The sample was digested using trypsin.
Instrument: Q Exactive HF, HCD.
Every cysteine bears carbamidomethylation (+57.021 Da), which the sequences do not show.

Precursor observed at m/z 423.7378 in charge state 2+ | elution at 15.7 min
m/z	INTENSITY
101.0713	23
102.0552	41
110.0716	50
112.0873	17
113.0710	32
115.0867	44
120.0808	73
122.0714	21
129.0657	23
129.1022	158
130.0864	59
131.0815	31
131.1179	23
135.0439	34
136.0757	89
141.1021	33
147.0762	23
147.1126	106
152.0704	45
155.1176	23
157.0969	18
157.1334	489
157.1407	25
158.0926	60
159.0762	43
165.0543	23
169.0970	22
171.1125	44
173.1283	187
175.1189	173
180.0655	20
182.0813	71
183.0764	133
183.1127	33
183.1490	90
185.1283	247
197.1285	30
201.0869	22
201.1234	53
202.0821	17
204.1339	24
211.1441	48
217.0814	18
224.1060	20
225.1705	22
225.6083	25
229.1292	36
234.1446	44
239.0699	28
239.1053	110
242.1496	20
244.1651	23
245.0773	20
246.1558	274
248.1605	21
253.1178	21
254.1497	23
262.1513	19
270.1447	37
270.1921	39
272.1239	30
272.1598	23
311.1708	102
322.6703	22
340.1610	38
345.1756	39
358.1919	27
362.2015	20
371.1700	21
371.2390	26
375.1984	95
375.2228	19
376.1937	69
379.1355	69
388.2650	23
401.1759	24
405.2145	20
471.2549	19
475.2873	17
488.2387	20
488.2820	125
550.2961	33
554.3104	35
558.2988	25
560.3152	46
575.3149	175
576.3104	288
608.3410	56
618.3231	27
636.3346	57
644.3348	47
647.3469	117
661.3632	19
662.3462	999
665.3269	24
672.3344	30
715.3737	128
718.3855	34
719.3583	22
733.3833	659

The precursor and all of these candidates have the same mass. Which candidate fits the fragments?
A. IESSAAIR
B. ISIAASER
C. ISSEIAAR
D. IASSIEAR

IASSIEAR, choice D. How many b and y ions does each candidate match? 3 for A, 3 for B, 4 for C and 9 for D.

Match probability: 99%
Fragment ions: y1 (175.1189), y2 (246.1558), y3 (375.1984), y4 (488.2820), y5 (575.3149), y6 (662.3462), y7 (733.3833), b2 (185.1283), b3 (272.1598), y1-NH3 (158.0926), y2-NH3 (229.1292), y4-NH3 (471.2549), y6-H2O (644.3348), y6-H2O++ (322.6703), y7-H2O (715.3737), y7-H2O++ (358.1919), b3-H2O (254.1497), a2 (157.1334), a3 (244.1651), int(AS-CO) (131.0815), int(AS) (159.0762), int(SI-CO) (173.1283), int(EA-H2O) (183.0764), int(SI-H2O) (183.1127), int(EA) (201.0869), int(SI) (201.1234), E immonium (102.0552), R-NH3 immonium (112.0873)